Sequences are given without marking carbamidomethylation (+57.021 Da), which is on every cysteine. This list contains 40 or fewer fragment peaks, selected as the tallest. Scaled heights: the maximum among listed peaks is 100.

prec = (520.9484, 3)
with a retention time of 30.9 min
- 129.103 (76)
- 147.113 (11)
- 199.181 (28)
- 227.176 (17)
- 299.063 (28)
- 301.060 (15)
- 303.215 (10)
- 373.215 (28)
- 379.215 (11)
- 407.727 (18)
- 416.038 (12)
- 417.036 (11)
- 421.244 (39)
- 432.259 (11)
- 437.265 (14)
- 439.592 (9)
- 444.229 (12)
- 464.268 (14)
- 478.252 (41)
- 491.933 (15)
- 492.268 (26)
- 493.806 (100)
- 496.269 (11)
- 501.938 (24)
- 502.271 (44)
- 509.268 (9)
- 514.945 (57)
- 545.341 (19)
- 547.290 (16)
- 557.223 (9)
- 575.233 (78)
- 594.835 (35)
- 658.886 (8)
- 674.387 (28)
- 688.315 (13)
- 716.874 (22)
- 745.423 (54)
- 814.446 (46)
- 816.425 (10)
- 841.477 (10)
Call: [Acetyl]-SDKSDLKAELERK
Estimated probability: 99%
Share of listed intensity explained: 55%
Source protein: Cytoplasmic dynein 1 intermediate chain 1 (DYNC1I1, O14576)
Species: Homo sapiens
Neutral mass: 1559.823 Da
Fragment matches: 129.103 (y1-H2O) | 147.113 (y1) | 303.215 (y2) | 373.215 (y6++) | 432.259 (y3) | 437.265 (y7++) | 439.592 (y11+++) | 444.229 (b8++) | 493.806 (y8++) | 514.945 (precursor-H2O+++) | 545.341 (y4) | 557.223 (b5-H2O) | 575.233 (b5) | 594.835 (y10++) | 658.886 (y11++) | 674.387 (y5) | 688.315 (b6) | 745.423 (y6)

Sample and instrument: The sample was prepared from Homo sapiens. Digest: trypsin. How were the ions fragmented? By HCD.